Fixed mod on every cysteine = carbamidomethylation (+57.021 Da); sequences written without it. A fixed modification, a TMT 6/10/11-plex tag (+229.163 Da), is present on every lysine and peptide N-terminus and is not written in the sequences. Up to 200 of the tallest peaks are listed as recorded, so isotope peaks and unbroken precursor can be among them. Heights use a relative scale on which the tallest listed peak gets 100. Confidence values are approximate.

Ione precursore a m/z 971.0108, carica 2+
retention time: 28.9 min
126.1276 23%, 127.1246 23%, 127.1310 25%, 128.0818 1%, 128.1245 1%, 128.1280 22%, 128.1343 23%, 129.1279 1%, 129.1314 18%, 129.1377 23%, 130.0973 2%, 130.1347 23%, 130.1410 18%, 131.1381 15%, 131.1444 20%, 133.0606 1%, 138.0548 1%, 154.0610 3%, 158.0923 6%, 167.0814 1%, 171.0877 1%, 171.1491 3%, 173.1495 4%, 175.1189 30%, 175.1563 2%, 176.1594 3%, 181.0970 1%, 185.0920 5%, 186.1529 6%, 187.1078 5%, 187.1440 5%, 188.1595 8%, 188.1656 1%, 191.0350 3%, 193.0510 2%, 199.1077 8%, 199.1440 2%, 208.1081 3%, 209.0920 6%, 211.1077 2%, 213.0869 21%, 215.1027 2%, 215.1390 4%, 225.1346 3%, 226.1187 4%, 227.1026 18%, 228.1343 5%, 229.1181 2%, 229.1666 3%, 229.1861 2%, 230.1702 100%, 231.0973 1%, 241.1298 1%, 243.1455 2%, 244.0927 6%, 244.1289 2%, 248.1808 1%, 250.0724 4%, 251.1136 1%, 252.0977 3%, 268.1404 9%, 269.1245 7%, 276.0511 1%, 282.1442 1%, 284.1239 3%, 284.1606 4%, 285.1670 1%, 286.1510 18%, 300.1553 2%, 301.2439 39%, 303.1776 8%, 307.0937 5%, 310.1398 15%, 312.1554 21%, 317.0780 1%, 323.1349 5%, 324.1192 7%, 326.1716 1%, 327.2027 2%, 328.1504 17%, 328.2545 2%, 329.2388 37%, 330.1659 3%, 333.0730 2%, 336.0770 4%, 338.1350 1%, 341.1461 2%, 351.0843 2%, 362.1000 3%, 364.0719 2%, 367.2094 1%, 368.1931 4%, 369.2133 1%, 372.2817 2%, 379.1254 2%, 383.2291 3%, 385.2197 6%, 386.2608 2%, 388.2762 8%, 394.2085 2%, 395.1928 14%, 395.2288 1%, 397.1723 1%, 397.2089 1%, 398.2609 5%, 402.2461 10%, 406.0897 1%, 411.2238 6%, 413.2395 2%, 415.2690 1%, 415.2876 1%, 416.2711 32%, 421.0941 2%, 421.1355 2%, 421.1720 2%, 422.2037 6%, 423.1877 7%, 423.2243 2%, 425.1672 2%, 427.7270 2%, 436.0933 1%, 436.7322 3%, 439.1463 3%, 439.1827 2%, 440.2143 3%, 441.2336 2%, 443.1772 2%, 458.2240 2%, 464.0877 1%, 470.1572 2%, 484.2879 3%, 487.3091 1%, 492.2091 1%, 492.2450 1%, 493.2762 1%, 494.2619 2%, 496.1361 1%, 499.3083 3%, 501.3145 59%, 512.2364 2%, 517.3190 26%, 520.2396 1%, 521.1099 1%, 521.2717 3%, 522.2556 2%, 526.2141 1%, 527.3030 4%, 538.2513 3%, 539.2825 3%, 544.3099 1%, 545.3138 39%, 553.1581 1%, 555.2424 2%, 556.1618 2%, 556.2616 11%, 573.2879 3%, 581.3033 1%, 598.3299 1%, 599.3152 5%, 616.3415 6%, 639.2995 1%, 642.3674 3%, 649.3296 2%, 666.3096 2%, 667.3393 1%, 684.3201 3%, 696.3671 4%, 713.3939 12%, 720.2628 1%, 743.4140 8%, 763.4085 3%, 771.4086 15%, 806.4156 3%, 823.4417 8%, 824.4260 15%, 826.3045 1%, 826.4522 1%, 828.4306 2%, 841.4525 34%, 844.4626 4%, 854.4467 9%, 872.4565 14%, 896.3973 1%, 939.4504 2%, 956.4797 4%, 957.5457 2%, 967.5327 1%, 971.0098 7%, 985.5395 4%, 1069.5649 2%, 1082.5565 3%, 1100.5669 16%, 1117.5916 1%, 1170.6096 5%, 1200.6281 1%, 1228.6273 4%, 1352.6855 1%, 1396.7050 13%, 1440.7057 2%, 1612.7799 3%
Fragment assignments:
ion	m/z
cleaved tag	230.1702
y4	501.3145
b3	545.3138
a1	301.2439
b1	329.2388
y7	841.4525
b2	416.2711
y1	175.1189
a3	517.3190
tag reporter	127.1310
tag reporter	128.1343
tag reporter	130.1347
tag reporter	126.1276
tag reporter	127.1246
tag reporter	129.1377
tag reporter	128.1280
internal-PD	213.0869
internal-PDV	312.1554
tag reporter	131.1444
tag reporter	129.1314
y2-NH3	286.1510
internal-EP	227.1026
tag reporter	130.1410
internal-PET	328.1504
b8	1100.5669
b5	771.4086
tag reporter	131.1381
internal-PET-H2O	310.1398
y7-NH3	824.4260
b6	872.4565
y12	1396.7050
y6	713.3939
internal-PETID	556.2616
y3	402.2461
b6-H2O	854.4467
internal-EP-CO	199.1077
y7-H2O	823.4417
a5	743.4140
a2	388.2762
y2	303.1776
precursor 2+	971.0098
internal-EP-H2O	209.0920
y3-NH3	385.2197
y5	616.3415
internal-DQ	244.0927
y1-NH3	158.0923
internal-PDVV	411.2238
y5-NH3	599.3152
internal-DV-CO	187.1078
b2-H2O	398.2609
y10	1170.6096
internal-VQ	228.1343
internal-PD-CO	185.0920
internal-TI-CO	187.1440
y8	956.4797
internal-QP	226.1187
b9	1228.6273
b3-H2O	527.3030
a6	844.4626
internal-TI	215.1390
b7	985.5395
y6-NH3	696.3671
internal-VV-CO	171.1491
internal-PETIDQ	684.3201
internal-TID	330.1659
y4-NH3	484.2879
internal-PDVVQ	539.2825
y14	1612.7799
internal-QPDV	440.2143
b4	642.3674
b8-H2O	1082.5565
internal-TIDQ	458.2240
internal-DQP	341.1461
b11	1440.7057
internal-VVQ	327.2027
y9	1069.5649
internal-PETI	441.2336
a7	957.5457
internal-SEPE	443.1772
internal-VV	199.1440
internal-ID	229.1181
y8-NH3	939.4504
internal-DV	215.1027
internal-ET	231.0973
y2-H2O	285.1670
y5-H2O	598.3299
a9	1200.6281
tag reporter	129.1279
tag reporter	128.1245
b7-H2O	967.5327
Candidates, best first:
1) VSEPETIDQPDVVQR (99%)
PTMs: only the fixed ones
Chemical formula: C80[13C]4H138N21[15N]O30
Precursor mass error: +0.9 ppm
Explained intensity: 80%
Bonds covered: 14 of 14
Neutral mass: 1940.007 Da

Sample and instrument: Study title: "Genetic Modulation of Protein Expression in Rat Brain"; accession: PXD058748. This sample is of Rattus norvegicus origin. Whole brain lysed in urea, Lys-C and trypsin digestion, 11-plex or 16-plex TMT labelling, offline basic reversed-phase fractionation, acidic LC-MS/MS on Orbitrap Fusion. Recorded for this sample: material: whole brain. Proteins were cut into peptides with trypsin. Precursors were fragmented using HCD; instrument: Orbitrap Fusion.